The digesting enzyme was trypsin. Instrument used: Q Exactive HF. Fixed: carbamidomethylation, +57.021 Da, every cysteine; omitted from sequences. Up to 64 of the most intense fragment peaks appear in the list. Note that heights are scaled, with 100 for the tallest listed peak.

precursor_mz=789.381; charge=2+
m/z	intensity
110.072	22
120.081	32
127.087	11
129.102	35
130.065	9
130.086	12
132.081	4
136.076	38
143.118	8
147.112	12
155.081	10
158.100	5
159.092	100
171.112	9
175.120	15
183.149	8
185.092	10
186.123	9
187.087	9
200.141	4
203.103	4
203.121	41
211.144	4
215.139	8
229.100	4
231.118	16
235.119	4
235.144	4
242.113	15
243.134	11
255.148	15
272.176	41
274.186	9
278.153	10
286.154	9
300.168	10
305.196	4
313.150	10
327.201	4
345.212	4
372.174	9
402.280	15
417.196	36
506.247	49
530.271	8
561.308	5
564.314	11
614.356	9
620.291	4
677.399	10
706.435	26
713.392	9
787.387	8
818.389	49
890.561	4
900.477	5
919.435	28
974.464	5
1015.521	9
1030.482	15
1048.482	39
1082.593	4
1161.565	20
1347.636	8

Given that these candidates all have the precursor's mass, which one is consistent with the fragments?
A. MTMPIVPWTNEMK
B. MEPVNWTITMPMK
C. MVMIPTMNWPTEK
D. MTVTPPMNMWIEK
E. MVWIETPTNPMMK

Final answer: E, MVWIETPTNPMMK.

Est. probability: 99%
Ions assigned:
129.10,y1-H2O
130.09,y1-NH3
147.11,y1
159.09,immonium W
203.12,a2
215.14,internal IE-CO
229.10,internal PM
231.12,b2
243.13,internal IE
272.18,internal WI-CO
278.15,y2
286.15,internal VW
300.17,internal WI
313.15,internal PTN
417.20,b3
506.25,y4
620.29,y5
818.39,y7
919.44,y8
1030.48,y9-H2O
1048.48,y9
1161.57,y10
1347.64,y11